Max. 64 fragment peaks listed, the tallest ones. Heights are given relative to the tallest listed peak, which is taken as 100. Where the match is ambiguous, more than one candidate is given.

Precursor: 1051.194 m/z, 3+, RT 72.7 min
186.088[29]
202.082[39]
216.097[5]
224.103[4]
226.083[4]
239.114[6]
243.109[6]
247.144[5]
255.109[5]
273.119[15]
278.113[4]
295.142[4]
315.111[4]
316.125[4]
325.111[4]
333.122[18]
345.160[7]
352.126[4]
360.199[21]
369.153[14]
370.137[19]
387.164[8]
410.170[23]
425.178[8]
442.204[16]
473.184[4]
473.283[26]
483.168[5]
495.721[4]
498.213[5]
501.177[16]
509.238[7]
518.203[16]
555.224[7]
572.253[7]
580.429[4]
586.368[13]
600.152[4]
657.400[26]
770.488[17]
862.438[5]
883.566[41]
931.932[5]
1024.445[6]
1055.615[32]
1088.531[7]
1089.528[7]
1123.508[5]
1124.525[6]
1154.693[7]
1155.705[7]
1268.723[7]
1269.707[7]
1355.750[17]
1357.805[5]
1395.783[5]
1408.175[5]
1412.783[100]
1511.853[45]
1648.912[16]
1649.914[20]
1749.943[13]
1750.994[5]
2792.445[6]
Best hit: ANSNMVFFDVYNTHVGSNVGDIIAILGQR, 99%
Modified residues: none
Molecular formula: C139H215N39O43S
Calculated monoisotopic mass: 3150.5557 Da
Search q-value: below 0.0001
Taxon: Leishmania mexicana
Measured neutral mass: 3150.560 Da
Interpreted peaks:
360.199 → y3+
473.283 → y4+
586.368 → y5+
657.400 → y6+
770.488 → y7+
883.566 → y8+
1055.615 → y10+
1154.693 → y11+
1268.723 → y12+
1355.750 → y13+
1412.783 → y14+
1511.853 → y15+
1648.912 → y16+
1749.943 → y17+
186.088 → b2+
273.119 → b3+
387.164 → b4+
518.203 → b5+
255.109 → b3-H2O+
369.153 → b4-H2O+
370.137 → b4-NH3+
501.177 → b5-NH3+
202.082 → int NS
216.097 → int NT
239.114 → int TH
247.144 → int VF
278.113 → int YN
295.142 → int FF
315.111 → int SNM-H2O
316.125 → int NSN
333.122 → int SNM
345.160 → int NMV
410.170 → int FFD
509.238 → int VFFD
1155.705 → y11+ 13C
1649.914 → y16+ 13C

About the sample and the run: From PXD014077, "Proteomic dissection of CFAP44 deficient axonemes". The sample was sourced from Leishmania mexicana MHOM/GT/2001/U1103. Sample details: strain: MHOM/GT/2001/U1103 Cas9 T7; material: flagellar skeletons (axonemes) of promastigotes; genotype: parental (Cas9 T7); extract: detergent- and salt-insoluble flagellar skeleton fraction. Cleavage enzyme: trypsin. Fragment spectra were generated by HCD and measured on Q Exactive.